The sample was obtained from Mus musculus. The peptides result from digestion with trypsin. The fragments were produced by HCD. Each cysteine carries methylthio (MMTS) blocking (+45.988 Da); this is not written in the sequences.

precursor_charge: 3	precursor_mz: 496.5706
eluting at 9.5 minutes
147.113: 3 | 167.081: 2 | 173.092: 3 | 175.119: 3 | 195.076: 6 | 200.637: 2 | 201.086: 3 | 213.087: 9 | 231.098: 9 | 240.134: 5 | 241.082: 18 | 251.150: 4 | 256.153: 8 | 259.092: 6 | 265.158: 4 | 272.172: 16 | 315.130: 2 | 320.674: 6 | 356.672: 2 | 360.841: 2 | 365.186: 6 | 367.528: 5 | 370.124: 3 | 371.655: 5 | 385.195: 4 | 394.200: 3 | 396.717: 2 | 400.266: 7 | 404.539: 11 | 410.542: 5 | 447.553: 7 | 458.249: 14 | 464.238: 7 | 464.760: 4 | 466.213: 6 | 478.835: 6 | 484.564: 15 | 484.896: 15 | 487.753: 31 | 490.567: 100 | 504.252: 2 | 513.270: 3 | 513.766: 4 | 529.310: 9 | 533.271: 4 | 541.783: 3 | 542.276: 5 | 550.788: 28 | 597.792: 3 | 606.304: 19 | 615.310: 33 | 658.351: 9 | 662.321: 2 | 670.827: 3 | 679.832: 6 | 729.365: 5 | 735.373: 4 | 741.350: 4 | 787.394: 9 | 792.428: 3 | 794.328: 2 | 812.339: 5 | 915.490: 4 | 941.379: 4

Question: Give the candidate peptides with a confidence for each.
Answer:
- EEEGQKEEEKPR (confidence 0.99)

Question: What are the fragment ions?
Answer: y1 = 175.12, y3^2 = 200.64, a2 = 231.10, b2-H2O = 241.08, y4-H2O^2 = 256.15, b2 = 259.09, y4^2 = 265.16, y2 = 272.17, internal EGQ = 315.13, y5-H2O^2 = 320.67, y9^3 = 367.53, b3-H2O = 370.12, y6-H2O^2 = 385.20, y6^2 = 394.20, y3 = 400.27, y10^3 = 410.54, y7^2 = 458.25, precursor-H2O^3 = 490.57, y8-H2O^2 = 513.27, y8-NH3^2 = 513.77, y4 = 529.31, y9-H2O^2 = 541.78, y9-NH3^2 = 542.28, y9^2 = 550.79, y10-H2O^2 = 606.30, y10^2 = 615.31, y5 = 658.35, y11-H2O^2 = 670.83, y11^2 = 679.83, y6 = 787.39, b7-H2O = 812.34, y7 = 915.49, b8-H2O = 941.38